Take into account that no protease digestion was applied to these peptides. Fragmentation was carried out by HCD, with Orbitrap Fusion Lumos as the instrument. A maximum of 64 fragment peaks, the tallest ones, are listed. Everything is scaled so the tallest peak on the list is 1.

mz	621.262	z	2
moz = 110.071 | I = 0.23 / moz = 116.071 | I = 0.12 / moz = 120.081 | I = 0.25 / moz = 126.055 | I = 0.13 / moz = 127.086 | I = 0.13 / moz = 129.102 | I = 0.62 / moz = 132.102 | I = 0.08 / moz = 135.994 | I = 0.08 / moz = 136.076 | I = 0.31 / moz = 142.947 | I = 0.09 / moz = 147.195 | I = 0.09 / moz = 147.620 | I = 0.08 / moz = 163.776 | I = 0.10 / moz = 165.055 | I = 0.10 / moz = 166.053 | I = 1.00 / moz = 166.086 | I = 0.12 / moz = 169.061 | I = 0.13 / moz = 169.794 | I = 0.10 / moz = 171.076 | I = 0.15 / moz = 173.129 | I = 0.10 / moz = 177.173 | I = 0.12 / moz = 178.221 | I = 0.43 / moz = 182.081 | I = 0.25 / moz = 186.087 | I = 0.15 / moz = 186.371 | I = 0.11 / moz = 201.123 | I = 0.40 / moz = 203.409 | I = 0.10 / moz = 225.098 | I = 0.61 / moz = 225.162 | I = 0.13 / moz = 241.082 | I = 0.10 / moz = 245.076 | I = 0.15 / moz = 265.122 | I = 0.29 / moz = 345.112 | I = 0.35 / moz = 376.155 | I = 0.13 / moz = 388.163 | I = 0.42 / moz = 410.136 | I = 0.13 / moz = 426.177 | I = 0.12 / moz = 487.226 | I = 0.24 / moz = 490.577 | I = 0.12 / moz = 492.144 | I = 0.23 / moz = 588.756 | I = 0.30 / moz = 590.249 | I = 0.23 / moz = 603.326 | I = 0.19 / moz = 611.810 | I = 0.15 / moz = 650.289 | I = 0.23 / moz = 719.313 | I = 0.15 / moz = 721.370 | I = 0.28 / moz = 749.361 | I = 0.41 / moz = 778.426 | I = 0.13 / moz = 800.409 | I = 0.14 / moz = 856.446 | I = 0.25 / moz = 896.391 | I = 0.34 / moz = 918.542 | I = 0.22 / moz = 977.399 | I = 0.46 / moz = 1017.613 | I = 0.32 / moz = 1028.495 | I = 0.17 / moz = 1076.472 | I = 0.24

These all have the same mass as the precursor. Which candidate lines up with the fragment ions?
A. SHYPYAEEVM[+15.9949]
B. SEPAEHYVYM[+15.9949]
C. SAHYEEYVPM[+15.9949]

Answer: A
b and y ions matched to peaks: 7 for A, 2 for B and 2 for C.

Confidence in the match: 99%
Fragment assignments: 166.053 (y_1), 265.122 (y_2), 225.098 (b_2), 388.163 (b_3), 719.313 (b_6), 977.399 (b_8), 1076.472 (b_9), 201.123 (y_2-CH4SO), 376.155 (y_3-H2O), 590.249 (PYAEE internal), 110.071 (imm(H)), 136.076 (imm(Y))